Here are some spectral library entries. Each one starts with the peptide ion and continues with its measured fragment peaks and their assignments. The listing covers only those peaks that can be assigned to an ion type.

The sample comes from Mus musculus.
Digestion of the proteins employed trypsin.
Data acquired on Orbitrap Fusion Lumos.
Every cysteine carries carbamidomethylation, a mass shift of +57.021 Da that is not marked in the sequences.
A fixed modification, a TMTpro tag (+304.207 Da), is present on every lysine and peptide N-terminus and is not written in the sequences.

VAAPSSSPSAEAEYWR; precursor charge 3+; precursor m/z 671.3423
102.055 9 [immonium E]
136.076 15 [immonium Y]
157.098 12 [internal PS-CO]
167.082 8 [internal PS-H2O]
175.120 21 [y1]
185.094 14 [internal PS]
305.216 21 [intact tag]
376.294 9 [a1]
404.285 27 [b1]
475.322 52 [b2]
518.364 9 [a3]
524.269 13 [y3]
546.360 100 [b3]
653.298 7 [y4]
724.344 20 [y5]
730.446 9 [b5]
799.463 10 [b6-H2O]
853.385 15 [y6]
924.436 17 [y7]
1011.456 32 [y8]
1108.505 37 [y9]
Confidence: 0.99

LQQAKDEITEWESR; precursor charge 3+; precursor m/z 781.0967
159.092 29 [immonium W]
175.120 46 [y1]
262.153 82 [y2]
305.217 53 [intact tag]
390.306 25 [a1]
418.302 62 [b1]
546.358 27 [b2]
577.274 63 [y4]
646.900 16 [b6++]
674.418 20 [b3]
706.318 17 [y5]
711.422 25 [b7++]
745.449 16 [b4]
883.005 17 [b10++]
920.446 26 [y7]
1049.496 100 [y8]
1164.521 30 [y9]
Confidence: 0.99

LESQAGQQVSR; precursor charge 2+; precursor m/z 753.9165
101.072 23 [immonium Q]
158.093 18 [y1-NH3]
175.119 87 [y1]
262.152 23 [y2]
305.216 40 [intact tag]
418.303 54 [b1]
547.345 53 [b2]
617.338 24 [y5]
634.372 24 [b3]
674.361 29 [y6]
745.406 40 [y7]
762.436 40 [b4]
833.480 30 [b5]
873.459 23 [y8]
890.496 32 [b6]
960.496 100 [y9]
1018.570 24 [b7]
1089.536 69 [y10]
Confidence: 0.99

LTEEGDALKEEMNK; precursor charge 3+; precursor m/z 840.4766
305.216 100 [intact tag]
390.306 28 [a1]
418.301 54 [b1]
451.321 38 [y1]
565.364 27 [y2]
648.395 34 [b3]
696.417 22 [y3]
785.972 13 [y8++]
825.445 18 [y4]
949.482 52 [b6]
954.493 38 [y5]
1020.523 30 [b7]
1133.601 25 [b8]
Confidence: 0.90

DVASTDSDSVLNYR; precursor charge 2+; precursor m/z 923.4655
136.077 5 [immonium Y]
175.120 18 [y1]
321.156 8 [y2-NH3]
338.186 11 [y2]
420.242 33 [b1]
435.202 9 [y3-NH3]
452.226 8 [y3]
519.313 13 [b2]
548.286 5 [y4-NH3]
565.303 5 [y4]
590.347 17 [b3]
664.388 9 [y5]
751.413 100 [y6]
893.456 12 [b6]
953.471 61 [y8]
1068.513 5 [y9]
1164.547 7 [b9-H2O]
1169.544 7 [y10]
1182.548 8 [b9]
1256.599 8 [y11]
1327.628 13 [y12]
1426.685 31 [y13]
1671.776 6 [b13]
Confidence: 0.99